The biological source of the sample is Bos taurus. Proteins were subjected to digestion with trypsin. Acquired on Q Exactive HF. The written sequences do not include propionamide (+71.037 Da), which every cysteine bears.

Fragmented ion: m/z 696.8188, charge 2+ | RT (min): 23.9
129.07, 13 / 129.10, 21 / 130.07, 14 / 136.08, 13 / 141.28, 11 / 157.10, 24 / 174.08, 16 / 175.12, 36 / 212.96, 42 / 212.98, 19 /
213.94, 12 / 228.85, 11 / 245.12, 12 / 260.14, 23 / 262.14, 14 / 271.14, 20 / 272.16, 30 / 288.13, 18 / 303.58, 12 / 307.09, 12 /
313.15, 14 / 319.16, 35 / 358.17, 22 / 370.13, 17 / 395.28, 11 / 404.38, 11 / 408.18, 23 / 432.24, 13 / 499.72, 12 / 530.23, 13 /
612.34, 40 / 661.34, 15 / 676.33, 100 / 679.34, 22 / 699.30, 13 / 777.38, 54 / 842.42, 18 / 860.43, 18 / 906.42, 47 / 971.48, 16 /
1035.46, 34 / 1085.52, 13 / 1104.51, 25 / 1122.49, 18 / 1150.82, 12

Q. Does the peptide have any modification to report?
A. Yes - oxidation on M9.

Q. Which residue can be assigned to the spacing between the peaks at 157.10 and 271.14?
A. The difference is 114.04, which corresponds to asparagine (N), residue mass 114.04.

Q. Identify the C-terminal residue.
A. Lysine (K).

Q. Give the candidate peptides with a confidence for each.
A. VGNSEETPM[Oxidation]IGDK
Reliability: near certain, 99%

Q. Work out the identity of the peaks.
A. 262.14 -> y2, 319.16 -> y3, 432.24 -> y4, 676.33 -> y6, 777.38 -> y7, 906.42 -> y8, 1035.46 -> y9, 1122.49 -> y10, 157.10 -> b2, 271.14 -> b3, 358.17 -> b4, 612.34 -> y6-CH4SO, 842.42 -> y8-CH4SO, 699.30 -> b7-H2O, 129.10 -> a2